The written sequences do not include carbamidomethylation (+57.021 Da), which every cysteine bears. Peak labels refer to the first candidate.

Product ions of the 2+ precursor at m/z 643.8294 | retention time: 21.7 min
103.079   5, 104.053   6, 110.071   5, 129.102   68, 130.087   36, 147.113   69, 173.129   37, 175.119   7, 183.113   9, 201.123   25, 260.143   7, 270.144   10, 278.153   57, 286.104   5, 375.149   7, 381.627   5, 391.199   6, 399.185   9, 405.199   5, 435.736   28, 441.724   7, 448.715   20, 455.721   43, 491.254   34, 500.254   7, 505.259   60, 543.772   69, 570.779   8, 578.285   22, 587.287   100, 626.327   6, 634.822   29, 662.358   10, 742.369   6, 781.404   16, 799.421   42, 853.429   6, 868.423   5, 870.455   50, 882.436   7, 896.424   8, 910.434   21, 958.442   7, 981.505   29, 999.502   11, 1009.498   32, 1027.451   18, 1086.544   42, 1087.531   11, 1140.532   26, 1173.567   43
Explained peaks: 147.113 y1+ +K, 278.153 y2+ +M, 662.358 y5+ +REV, 799.421 y6+ +H, 870.455 y7+ +A, 435.736 y7++, 999.502 y8+ +E, 500.254 y8++, 1086.544 y9+ +S, 543.772 y9++, 1173.567 y10+ +S, 587.287 y10++, 201.123 b2+ +IS, 781.404 b7+, 391.199 b7++, 910.434 b8+ +E, 455.721 b8++, 1009.498 b9+ +V, 505.259 b9++, 1140.532 b10+ +M, 570.779 b10++, 129.102 y1-H2O+, 130.087 y1-NH3+, 260.143 y2-H2O+, 853.429 y7-NH3+, 981.505 y8-H2O+, 491.254 y8-H2O++, 578.285 y10-H2O++, 183.113 b2-H2O+, 270.144 b3-H2O+, 399.185 b4-H2O+, 173.129 a2+, 882.436 a8+, 634.822 precursor-H2O++, 375.149 int SSEA, 104.053 imm(M), 110.071 imm(H)
Proposed peptide: ISSEAHREVMK (confidence 99%)
Molecular formula: C53H91N17O18S
Theoretical neutral mass: 1285.6449 Da
Mass error: -0.5 ppm
Cleavages seen: 10 of 10
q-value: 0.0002
Protein match: Xaa-Pro dipeptidase (PEPD, P12955)
Location: 201-211
Measured neutral mass: 1285.644 Da
Order not shown by the fragments: none

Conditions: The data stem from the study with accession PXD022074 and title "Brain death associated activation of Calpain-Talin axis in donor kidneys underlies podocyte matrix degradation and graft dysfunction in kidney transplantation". Sampled organism(s): Homo sapiens. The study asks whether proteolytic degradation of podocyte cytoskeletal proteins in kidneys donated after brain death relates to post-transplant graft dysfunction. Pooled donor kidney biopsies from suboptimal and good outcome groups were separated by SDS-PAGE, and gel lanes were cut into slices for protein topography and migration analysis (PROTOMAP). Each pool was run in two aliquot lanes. Experimental condition: run type: fraction series; material: kidney cortex biopsy, pooled; fraction: gel slice 13. Protease: trypsin. For these measurements the instrument was Q Exactive HF.